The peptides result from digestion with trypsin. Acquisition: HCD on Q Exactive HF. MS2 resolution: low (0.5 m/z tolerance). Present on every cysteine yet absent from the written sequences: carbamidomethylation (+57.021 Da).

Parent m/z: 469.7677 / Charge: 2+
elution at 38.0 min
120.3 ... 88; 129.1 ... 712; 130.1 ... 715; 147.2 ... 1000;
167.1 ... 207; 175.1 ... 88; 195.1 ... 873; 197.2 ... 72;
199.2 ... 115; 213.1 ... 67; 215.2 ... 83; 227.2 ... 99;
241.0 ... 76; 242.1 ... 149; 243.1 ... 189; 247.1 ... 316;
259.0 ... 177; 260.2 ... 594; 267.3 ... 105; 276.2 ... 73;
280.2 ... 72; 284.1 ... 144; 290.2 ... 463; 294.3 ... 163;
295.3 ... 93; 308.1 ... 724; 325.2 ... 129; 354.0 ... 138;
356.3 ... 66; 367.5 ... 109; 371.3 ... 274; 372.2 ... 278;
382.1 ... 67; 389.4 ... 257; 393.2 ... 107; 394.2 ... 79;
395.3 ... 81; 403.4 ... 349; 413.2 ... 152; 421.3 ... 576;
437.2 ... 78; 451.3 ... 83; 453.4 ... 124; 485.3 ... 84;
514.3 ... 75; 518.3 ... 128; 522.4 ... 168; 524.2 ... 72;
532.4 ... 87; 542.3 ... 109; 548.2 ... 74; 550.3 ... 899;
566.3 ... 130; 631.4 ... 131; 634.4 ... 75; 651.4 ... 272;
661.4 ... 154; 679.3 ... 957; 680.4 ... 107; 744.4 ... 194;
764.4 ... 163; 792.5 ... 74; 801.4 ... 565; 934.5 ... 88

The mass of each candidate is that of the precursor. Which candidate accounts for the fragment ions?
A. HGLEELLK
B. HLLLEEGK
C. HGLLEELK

Candidate C: HGLLEELK.

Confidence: near certain
Fragment annotation:
y1-H2O: 129.1
y1-NH3: 130.1
y1: 147.2
a2: 167.1
b2: 195.1
y2-H2O: 242.1
y2-NH3: 243.1
y2: 260.2
a3: 280.2
b3-H2O: 290.2
b3: 308.1
y3-NH3: 372.2
y3: 389.4
b4: 421.3
y4: 518.3
b5: 550.3
y5: 631.4
a6: 651.4
b6-H2O: 661.4
b6: 679.3
b6 isotope: 680.4
y6: 744.4
b7: 792.5
y7: 801.4